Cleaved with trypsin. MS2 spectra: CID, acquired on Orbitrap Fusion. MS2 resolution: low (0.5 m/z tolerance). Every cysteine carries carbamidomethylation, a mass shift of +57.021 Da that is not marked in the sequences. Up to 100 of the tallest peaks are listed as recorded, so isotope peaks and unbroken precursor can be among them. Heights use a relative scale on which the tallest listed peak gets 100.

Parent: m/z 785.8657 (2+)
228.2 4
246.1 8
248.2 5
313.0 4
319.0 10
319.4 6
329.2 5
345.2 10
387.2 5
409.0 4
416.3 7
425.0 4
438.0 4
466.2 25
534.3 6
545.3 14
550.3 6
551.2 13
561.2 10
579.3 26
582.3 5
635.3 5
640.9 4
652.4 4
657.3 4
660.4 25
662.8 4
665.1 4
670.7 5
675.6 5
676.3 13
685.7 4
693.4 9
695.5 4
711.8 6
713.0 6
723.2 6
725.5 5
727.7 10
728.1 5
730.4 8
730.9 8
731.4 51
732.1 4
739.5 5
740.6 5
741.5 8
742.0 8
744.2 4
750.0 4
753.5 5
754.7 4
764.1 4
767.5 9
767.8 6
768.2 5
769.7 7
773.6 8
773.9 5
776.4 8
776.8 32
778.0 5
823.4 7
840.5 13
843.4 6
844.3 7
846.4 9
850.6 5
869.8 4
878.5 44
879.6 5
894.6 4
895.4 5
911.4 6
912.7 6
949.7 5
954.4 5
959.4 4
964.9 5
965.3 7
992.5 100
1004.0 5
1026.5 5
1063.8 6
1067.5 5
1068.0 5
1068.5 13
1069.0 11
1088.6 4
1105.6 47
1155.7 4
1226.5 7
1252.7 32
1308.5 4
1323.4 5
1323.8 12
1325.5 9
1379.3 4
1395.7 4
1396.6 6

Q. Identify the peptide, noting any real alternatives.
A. SCAFINFADEAVAR
Confidence: secure, 99%
Competing matches: none

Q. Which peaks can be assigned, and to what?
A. 228.2 y_2-H2O; 246.1 y_2; 248.2 b_2; 319.0 b_3; 345.2 y_3; 416.3 y_4; 466.2 b_4; 545.3 y_5; 551.2 a_5; 561.2 b_5-H2O; 579.3 b_5; 660.4 y_6; 676.3 b_6-NH3; 693.4 b_6; 731.4 y_7; 776.8 precursor-H2O^2; 823.4 b_7-NH3; 840.5 b_7; 878.5 y_8; 879.6 y_8 isotope; 911.4 b_8; 992.5 y_9; 1026.5 b_9; 1088.6 y_10-NH3; 1105.6 y_10; 1226.5 b_11; 1252.7 y_11; 1308.5 b_12-NH3; 1323.8 y_12; 1325.5 b_12; 1396.6 b_13

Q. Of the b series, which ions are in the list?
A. b2, b3, b4, b5, b6, b7, b8, b9, b11, b12 and b13.

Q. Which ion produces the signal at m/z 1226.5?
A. Peak m/z 1226.5 -> b_11: the first 11 residues (SCAFINFADEA), charge 1+.

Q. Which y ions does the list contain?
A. y2, y3, y4, y5, y6, y7, y8, y9, y10, y11 and y12.